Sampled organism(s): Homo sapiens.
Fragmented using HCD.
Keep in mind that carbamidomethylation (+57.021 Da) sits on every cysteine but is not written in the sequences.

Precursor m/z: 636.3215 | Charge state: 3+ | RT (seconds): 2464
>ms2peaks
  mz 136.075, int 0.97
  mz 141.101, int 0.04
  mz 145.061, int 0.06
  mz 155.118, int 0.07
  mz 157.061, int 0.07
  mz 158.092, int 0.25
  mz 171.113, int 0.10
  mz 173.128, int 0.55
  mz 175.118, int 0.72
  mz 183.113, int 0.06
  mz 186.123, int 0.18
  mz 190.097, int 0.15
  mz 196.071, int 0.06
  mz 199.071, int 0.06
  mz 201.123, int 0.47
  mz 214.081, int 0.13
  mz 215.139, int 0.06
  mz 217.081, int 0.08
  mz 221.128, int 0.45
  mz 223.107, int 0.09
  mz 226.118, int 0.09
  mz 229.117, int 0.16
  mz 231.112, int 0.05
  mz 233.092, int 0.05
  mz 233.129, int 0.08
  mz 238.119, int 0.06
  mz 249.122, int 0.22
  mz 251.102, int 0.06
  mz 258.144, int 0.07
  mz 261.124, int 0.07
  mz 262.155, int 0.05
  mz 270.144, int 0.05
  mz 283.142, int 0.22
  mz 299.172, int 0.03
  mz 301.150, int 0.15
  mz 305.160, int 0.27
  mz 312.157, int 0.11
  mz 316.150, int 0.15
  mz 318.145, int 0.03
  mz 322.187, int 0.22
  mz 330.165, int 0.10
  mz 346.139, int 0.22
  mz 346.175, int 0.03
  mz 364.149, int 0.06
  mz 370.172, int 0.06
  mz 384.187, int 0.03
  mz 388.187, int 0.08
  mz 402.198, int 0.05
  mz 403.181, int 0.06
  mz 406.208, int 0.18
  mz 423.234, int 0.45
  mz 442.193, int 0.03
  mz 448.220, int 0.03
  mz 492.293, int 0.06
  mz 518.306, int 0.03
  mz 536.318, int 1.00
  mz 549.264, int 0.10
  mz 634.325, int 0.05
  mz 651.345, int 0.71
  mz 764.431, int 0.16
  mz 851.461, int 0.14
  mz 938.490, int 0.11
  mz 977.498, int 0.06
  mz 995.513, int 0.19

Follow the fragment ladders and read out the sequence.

Precursor (3+) at m/z 636.3215: neutral mass 1905.943 Da.

y series, read from the C-terminus, starting from water plus a proton (19.018):
y1 175.118: +156.100 = R
y2 322.187: +147.069 = F
y3 423.234: +101.047 = T
y4 536.318: +113.084 = L/I
y5 651.345: +115.027 = D
y6 764.431: +113.086 = L/I
y7 851.461: +87.030 = S
y8 938.490: +87.029 = S
y9 995.513: +57.023 = G
What is left from the last y ion to MH+: 911.44 = an unread stretch

From a start of one proton (1.007), the b ions read from the N-terminal end:
b2 186.123: +185.116 = a gap that fits G + K (order open)
b3 301.150: +115.027 = D
b4 402.198: +101.048 = T
b5 549.264: +147.066 = F

From b 549.264, y 995.513 and the neutral mass: 363.18 = an unread stretch

The steps fix {185.116}DTF{363.18}GSSLDLTFR, where a mass stands for residues that they leave open. L = Leu or Ile.

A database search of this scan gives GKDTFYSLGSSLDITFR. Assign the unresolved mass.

185.116: GK, 185.116 by calculation
363.18: YSL, 363.179 by calculation
Its calculated mass is 1905.947 Da, and the precursor gives 1905.943.

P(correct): 99%
Ion assignments: y4 at 536.318; immonium Y at 136.075; y1 at 175.118; y5 at 651.345; internal SL-CO at 173.128; internal SL at 201.123; internal TF-CO at 221.128; y3 at 423.234; y2-NH3 at 305.160; y1-NH3 at 158.092; b3-H2O at 283.142; y2 at 322.187; internal TF at 249.122; internal DTF-H2O at 346.139; y9 at 995.513; y3-NH3 at 406.208; b2 at 186.123; internal LD at 229.117; y6 at 764.431; internal SLD at 316.150; b3 at 301.150; y7 at 851.461; internal DIT-H2O at 312.157; y8 at 938.490; internal DIT at 330.165; internal LG at 171.113; b5 at 549.264; internal YS-CO at 223.107; internal DT at 217.081; internal SLG at 258.144; internal IT at 215.139; internal SL-H2O at 183.113; internal GS at 145.061; internal DTF at 364.149; y9-H2O at 977.498; internal SSLD at 403.181; internal YS at 251.102; internal DT-H2O at 199.071; b4 at 402.198; internal TF-H2O at 231.112; internal YS-H2O at 233.092; y4-H2O at 518.306; b4-H2O at 384.187